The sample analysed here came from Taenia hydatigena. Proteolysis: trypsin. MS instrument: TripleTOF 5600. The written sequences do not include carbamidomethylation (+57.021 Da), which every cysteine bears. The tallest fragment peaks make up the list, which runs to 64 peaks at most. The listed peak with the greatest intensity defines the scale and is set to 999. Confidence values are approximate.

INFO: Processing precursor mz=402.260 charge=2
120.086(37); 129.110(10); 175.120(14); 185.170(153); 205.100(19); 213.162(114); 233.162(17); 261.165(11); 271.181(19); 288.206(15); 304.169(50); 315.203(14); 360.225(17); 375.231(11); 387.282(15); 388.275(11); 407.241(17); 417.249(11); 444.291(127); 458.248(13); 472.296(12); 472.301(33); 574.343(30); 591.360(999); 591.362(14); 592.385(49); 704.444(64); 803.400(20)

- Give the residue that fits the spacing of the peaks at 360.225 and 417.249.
  For a gap of 57.024, the match is glycine (G), with residue mass 57.021.

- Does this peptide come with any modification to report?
  None.

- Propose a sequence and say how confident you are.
  VIFGVLR (high)

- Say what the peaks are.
  591.36 y5; 444.29 y4; 213.16 b2; 704.44 y6; 574.34 y5-NH3; 271.18 y2-NH3; 360.23 b3; 288.21 y2; 175.12 y1; 417.25 b4

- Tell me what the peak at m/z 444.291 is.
  That's y4 at m/z 444.291, in other words the last 4 residues (GVLR), charge 1+.

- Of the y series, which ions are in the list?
  y1, y2, y4, y5 and y6.

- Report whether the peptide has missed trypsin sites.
  No site was missed.

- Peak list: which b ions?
  b2, b3 and b4.